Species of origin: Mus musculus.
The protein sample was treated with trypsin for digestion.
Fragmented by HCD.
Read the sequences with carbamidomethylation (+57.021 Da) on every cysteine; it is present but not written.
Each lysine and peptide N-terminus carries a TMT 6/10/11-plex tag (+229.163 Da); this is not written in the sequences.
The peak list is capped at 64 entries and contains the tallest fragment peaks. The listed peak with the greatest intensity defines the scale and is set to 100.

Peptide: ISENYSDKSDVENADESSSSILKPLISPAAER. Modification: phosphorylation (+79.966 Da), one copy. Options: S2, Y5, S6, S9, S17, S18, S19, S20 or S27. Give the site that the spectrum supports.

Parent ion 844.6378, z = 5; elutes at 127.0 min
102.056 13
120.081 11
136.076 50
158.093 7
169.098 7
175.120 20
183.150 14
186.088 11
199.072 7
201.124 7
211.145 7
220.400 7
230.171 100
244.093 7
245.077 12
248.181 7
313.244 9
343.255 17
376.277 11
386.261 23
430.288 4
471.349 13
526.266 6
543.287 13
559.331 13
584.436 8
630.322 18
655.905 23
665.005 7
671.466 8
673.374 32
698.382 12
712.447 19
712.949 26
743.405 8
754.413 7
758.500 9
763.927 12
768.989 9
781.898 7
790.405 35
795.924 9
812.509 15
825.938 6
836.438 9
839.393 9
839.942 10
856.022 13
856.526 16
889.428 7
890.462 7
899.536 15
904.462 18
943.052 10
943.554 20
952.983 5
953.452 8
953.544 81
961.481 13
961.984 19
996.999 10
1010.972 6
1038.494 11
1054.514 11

When tested against b8++ at 698.382 and b7 at 1038.494, the placement at S9 holds and the placement at S6 does not. Take b8++ at 698.382, b5 at 836.438 and b7 at 1038.494: this evidence fits S9 and not Y5. The signal assigned to b3 at 559.331, b4 at 673.374 and b8++ at 698.382 is compatible with S9 and not with S2. ISENYSDKS(ph)DVENADESSSSILKPLISPAAER, with S9 as the site.

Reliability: high
Other candidates: ISENYS(ph)DKSDVENADESSSSILKPLISPAAER (very low)
Peak annotations (first sequence):
  175.12 y1
  543.29 y5
  630.32 y6
  743.41 y7
  953.54 y9
  655.91 y10++
  712.45 y11++
  768.99 y12++
  812.51 y13++
  856.02 y14++
  899.54 y15++
  943.05 y16++
  343.26 b1
  430.29 b2
  559.33 b3
  673.37 b4
  836.44 b5
  1038.49 b7
  698.38 b8++
  839.39 b10++
  953.45 b12++
  158.09 y1-NH3
  526.27 y5-NH3
  790.41 b10-H3PO4++
  839.94 b11-H3PO4++
  904.46 b12-H3PO4++
  961.48 b13-H3PO4++
  997.00 b14-H3PO4++
  1054.51 b15-H3PO4++
  169.10 internal PA
  183.15 internal PL-CO
  186.09 internal NA
  201.12 internal SI
  211.15 internal PL
  244.09 internal EN
  245.08 internal DE
  471.35 internal LK
  584.44 internal ILK
  671.47 internal SILK
  102.06 immonium E
  136.08 immonium Y
  230.17 tag ion
  712.95 y11++ isotope
  856.53 y14++ isotope
  943.55 y16++ isotope
  961.98 b13-H3PO4++ isotope